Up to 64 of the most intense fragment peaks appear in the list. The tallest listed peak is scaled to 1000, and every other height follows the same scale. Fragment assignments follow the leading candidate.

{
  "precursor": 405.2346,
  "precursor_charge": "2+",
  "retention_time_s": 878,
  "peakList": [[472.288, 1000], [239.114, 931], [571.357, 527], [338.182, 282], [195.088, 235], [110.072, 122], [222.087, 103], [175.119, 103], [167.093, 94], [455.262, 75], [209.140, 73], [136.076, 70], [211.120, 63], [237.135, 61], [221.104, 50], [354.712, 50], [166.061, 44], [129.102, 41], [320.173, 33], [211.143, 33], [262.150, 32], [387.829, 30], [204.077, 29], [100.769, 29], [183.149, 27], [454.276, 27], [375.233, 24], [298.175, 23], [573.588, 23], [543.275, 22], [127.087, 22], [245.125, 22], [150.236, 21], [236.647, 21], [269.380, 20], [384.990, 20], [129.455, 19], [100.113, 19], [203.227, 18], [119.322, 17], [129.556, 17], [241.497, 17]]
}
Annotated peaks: y(1) +R (175.12), y(2) +S (262.15), y(3) +I (375.23), y(4) +P (472.29), y(4)²⁺ (236.65), y(5) +V (571.36), y(6)²⁺ +H (354.71), b(2) +TH (239.11), b(3) +V (338.18), y(2)-NH3 (245.13), y(4)-H2O (454.28), y(4)-NH3 (455.26), b(2)-H2O (221.10), b(3)-H2O (320.17), a(2) (211.12), internal PI-CO (183.15), internal HV-CO (209.14), internal PI (211.14), internal HV (237.14), internal PIS (298.18), immonium H (110.07)
Matches:
1) THVPISR	0.99
Elemental formula: C35H60N12O10
Precursor error: -1.1 ppm
Explained intensity: 80%
Bond coverage: 6 of 6
Source protein: Conserved protein (Rv2161c, O06216)
Position in protein: 37-43
Precursor neutral mass: 808.455 Da

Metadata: Organisms in this study: Homo sapiens and Mycobacterium tuberculosis H37Rv. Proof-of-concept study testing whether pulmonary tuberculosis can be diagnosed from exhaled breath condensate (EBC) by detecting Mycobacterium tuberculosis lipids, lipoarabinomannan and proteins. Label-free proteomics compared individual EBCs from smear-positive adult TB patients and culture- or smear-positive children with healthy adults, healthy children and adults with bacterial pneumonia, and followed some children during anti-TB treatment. Experimental condition: material: exhaled breath condensate; extract: total protein, trypsin digest. Proteolysis: trypsin. Spectra from Q Exactive HF-X.